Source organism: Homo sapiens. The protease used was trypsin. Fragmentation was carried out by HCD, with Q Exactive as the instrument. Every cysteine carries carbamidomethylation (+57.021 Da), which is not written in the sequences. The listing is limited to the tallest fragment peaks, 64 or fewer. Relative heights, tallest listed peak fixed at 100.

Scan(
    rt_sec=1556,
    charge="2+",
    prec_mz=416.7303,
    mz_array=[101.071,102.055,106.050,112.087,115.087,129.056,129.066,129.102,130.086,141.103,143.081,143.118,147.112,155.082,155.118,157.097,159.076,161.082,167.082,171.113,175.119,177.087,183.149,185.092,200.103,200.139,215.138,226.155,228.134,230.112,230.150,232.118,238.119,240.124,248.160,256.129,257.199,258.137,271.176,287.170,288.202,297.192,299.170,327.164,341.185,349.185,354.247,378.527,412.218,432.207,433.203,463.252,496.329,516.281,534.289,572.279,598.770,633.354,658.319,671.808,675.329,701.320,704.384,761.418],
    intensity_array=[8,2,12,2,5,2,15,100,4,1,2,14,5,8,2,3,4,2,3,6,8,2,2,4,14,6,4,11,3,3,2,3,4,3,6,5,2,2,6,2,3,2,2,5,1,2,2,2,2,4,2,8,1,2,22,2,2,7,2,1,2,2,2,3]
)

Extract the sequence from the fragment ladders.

Converting the precursor at m/z 416.7303 (2+) to neutral mass gives 831.446 Da.

Reading from the C-terminal end, the y series starts at water plus a proton (19.018):
y1 147.112: +128.094 = K
y2 248.160: +101.048 = T
y4 463.252: +215.092 = perhaps N + T, or Q + S (order unknown)
y5 534.289: +71.037 = A
y6 633.354: +99.065 = V
y7 704.384: +71.030 = A
y8 761.418: +57.034 = G
From the last y ion to the intact peptide (MH+): 71.04 = A

The b ions, taken from the N-terminus, build up from a proton (1.007):
b? 129.066: +128.059 = perhaps Q, or A + G (order unknown)
b? 200.103: +71.037 = A
b? 299.170: +99.067 = V

Putting the steps together: AGAVA(215.092 Da)TK. This is not a full sequence.

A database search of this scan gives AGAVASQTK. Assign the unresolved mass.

SQ weighs 215.091, for the gap of 215.092.
Total: 831.445 Da calculated, 831.446 Da from the precursor.

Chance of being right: 0.99
Peak annotations: y1 = 147.112; y2 = 248.160; y4 = 463.252; y5 = 534.289; y6 = 633.354; y7 = 704.384; y8 = 761.418; b2 = 129.066; b3 = 200.103; b4 = 299.170; y1-H2O = 129.102; y1-NH3 = 130.086; y2-H2O = 230.150; y5-H2O = 516.281; a2 = 101.071; a4 = 271.176; internal GAV = 228.134